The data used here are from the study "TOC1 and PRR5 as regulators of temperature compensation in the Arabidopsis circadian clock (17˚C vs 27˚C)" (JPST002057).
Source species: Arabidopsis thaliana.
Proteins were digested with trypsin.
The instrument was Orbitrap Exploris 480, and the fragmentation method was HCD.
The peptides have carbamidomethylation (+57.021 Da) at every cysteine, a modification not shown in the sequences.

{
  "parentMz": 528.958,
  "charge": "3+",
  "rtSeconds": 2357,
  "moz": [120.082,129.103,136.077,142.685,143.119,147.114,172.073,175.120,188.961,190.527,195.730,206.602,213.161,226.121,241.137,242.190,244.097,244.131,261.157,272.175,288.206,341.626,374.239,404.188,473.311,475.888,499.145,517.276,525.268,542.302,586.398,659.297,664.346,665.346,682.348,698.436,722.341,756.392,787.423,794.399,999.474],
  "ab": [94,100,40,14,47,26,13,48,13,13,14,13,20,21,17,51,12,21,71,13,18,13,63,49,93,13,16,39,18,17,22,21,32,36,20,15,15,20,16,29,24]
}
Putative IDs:
  LKDANVDDQIVLNK [0.99]
PTMs: none
Elemental formula: C68H117N19O24
Explained intensity: 42%
Backbone bonds with an ion: 8 of 13
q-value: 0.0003
Neutral mass: 1583.852 Da
Residues the ladder does not order: L1-K2, D3-N5, V6-D7, D8-Q9
Fragment annotation: y1-18 = 129.103 | y4 = 473.311 | y2 = 261.157 | y3 = 374.239 | b2 = 242.190 | y1 = 147.114 | b9 = 999.474 | y5 = 586.398 | y2-17 = 244.131 | b7 = 756.392 | b5-17 = 525.268 | b5 = 542.302